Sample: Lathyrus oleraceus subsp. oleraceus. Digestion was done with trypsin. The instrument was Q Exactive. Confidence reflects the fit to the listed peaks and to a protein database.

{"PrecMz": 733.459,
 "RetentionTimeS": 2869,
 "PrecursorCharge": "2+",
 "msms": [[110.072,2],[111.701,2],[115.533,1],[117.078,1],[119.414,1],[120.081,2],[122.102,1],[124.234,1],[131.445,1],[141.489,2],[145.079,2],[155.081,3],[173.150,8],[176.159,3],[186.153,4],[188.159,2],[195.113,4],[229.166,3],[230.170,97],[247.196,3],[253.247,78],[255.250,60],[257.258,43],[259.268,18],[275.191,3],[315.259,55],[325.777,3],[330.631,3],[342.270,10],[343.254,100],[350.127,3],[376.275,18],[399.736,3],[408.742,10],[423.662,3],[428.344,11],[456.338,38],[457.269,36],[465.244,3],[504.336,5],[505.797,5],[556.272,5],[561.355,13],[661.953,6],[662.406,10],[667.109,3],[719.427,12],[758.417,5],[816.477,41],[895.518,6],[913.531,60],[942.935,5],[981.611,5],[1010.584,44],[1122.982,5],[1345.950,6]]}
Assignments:
376.275	y1 +K[TMT6plex]
504.336	y2 +Q
561.355	y3 +G
662.406	y4 +T
719.427	y5 +G
816.477	y6 +P
408.742	y6²⁺
913.531	y7 +P
457.269	y7²⁺
1010.584	y8 +P
505.797	y8²⁺
343.254	b1 +[TMT6plex]-I
456.338	b2 +I
399.736	y6-H2O²⁺
895.518	y7-H2O
315.259	a1
428.344	a2
155.081	internal PG
195.113	internal PP
230.170	tag ion
Proposed sequence: [TMT6plex]-IIPPPGTGQK[TMT6plex]
Estimated confidence: secure
Alternatives: none in contention
Mods: a TMT 6/10/11-plex tag on the N-terminus and a TMT 6/10/11-plex tag on K10 | Chemical formula: C62[13C]8H118N14[15N]2O17 | Cleavages seen: 9 of 9 | Stretches of unproven order: none